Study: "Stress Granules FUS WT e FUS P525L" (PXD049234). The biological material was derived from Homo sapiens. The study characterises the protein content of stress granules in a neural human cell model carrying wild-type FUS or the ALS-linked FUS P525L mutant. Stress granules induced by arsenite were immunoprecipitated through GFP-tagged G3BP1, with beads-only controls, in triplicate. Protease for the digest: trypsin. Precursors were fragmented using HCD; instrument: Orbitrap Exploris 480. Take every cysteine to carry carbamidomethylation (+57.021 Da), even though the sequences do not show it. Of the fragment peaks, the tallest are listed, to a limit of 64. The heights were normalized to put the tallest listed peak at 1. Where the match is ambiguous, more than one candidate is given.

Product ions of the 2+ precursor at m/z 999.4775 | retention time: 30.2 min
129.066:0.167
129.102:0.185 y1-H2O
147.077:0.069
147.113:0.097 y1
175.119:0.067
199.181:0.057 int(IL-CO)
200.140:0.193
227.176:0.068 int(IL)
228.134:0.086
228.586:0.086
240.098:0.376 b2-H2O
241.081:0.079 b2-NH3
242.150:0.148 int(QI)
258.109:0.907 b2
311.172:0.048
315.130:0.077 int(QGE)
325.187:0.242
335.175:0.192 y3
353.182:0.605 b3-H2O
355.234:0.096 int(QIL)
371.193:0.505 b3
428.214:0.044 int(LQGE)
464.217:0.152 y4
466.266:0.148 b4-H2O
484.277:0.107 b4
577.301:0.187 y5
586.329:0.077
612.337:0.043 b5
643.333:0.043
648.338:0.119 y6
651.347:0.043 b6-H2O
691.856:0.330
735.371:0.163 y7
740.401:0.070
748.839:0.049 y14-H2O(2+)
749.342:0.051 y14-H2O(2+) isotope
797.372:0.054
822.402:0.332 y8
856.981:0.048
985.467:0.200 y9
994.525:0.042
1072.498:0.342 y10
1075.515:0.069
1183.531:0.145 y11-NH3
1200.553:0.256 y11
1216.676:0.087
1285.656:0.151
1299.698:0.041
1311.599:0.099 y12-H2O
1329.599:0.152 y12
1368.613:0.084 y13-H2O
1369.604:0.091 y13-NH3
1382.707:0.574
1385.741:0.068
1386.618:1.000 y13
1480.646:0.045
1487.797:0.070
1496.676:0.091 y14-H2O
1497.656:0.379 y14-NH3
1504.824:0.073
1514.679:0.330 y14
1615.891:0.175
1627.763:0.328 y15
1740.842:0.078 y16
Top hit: EQILQGEQSYSSALEGMK, probability 0.99
Mods: none
Calculated mass: 1996.9412 Da
Matched intensity: 74%
From protein: Centrosomal protein of 63 kDa (CEP63, Q96MT8)
Location: 397-414
Precursor neutral mass: 1996.940 Da